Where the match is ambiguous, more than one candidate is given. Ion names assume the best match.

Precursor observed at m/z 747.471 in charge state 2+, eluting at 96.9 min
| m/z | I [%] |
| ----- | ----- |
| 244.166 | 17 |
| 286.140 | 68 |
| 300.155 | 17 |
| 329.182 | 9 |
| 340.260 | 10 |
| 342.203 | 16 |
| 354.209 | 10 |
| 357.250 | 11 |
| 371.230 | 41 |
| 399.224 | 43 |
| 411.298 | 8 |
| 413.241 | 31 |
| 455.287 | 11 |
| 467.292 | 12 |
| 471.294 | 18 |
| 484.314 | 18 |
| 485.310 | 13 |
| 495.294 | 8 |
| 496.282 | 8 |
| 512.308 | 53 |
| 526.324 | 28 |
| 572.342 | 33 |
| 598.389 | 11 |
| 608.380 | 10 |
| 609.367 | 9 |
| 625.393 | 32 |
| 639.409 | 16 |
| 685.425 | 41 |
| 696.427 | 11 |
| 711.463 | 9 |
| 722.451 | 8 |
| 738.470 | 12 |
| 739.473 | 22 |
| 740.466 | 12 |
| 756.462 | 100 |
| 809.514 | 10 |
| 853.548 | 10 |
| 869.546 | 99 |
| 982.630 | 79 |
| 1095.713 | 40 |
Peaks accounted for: 244.166 y2 | 357.250 y3 | 471.294 y4 | 572.342 y5 | 685.425 y6 | 756.462 y7 | 869.546 y8 | 982.630 y9 | 1095.713 y10 | 286.140 b3 | 399.224 b4 | 512.308 b5 | 625.393 b6 | 738.470 b7 | 809.514 b8 | 371.230 a4 | 484.314 a5 | 300.155 int. ADI | 329.182 int. LTN | 340.260 int. ILL | 342.203 int. DIL | 411.298 int. LLLA | 413.241 int. ADIL | 455.287 int. DILL
Best candidate: VADILLLALTNLPK [0.99]
Modifications: none
Chemical formula: C70H124N16O19
Calculated mass: 1492.9229 Da
Cleavages seen: 10 of 13
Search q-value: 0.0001
Measured neutral mass: 1492.927 Da
Residues whose order the peaks leave open: V1-D3, P13-K14

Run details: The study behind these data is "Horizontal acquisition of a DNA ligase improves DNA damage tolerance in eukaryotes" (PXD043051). The sample material stems from Adineta vaga. Sample conditions: material: whole animal soluble protein extract. The enzyme used for digestion was trypsin. Spectra from timsTOF Pro.